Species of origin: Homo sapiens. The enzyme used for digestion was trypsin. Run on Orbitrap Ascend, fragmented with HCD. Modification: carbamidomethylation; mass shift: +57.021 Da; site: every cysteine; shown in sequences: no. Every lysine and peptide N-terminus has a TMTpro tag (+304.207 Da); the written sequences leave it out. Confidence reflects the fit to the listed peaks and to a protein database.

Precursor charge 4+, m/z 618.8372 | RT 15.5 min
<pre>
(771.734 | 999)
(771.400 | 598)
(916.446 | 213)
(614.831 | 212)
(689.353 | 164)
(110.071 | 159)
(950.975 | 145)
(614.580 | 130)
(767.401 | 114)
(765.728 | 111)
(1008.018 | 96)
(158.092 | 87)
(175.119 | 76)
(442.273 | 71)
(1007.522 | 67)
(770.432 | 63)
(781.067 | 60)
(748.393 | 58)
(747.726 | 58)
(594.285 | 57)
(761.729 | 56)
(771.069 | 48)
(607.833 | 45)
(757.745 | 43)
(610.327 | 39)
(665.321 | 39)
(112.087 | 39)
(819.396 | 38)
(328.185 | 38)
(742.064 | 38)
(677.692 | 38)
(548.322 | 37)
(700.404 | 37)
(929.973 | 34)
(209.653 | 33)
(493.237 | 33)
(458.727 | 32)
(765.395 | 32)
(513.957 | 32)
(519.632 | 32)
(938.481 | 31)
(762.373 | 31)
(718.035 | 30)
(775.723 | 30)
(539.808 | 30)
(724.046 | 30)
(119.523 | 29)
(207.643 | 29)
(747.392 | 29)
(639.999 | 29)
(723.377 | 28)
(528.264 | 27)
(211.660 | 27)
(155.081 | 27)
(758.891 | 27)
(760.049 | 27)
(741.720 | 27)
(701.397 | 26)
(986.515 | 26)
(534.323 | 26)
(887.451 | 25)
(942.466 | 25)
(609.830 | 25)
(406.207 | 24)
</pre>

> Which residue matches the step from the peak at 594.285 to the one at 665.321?
The observed gap, 71.036, agrees with the residue mass of alanine (A), 71.037.

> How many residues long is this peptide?
A total of 21 residues.

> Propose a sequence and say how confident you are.
HLGAQQRPAHRPGPATSSSGR
Confidence: 99%
Could also be: -

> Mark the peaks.
110.071: Imm-H | 112.087: Imm-R-NH3 | 158.092: y1-NH3 | 175.119: y1 | 406.207: y4 | 442.273: b1 | 458.727: y10++ | 493.237: y5 | 519.632: b11+++ | 528.264: y11-NH3++ | 539.808: b7-NH3++ | 548.322: b7++ | 594.285: y6 | 614.580: precursor-NH3++++ | 614.831: precursor-NH3++++ isotope | 639.999: y19+++ | 665.321: y7 | 677.692: y20+++ | 689.353: y14++ | 758.891: y15-NH3++ | 762.373: y8 | 767.401: y15++ | 770.432: b11-NH3++ | 819.396: y9 | 916.446: y10 | 950.975: y19-NH3++ | 1007.522: y20-NH3++ | 1008.018: y20-NH3++ isotope

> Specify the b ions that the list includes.
b1, b7 and b11.

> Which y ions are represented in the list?
y1, y4, y5, y6, y7, y8, y9, y10, y14, y15, y19 and y20.

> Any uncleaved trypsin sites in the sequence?
No site was missed.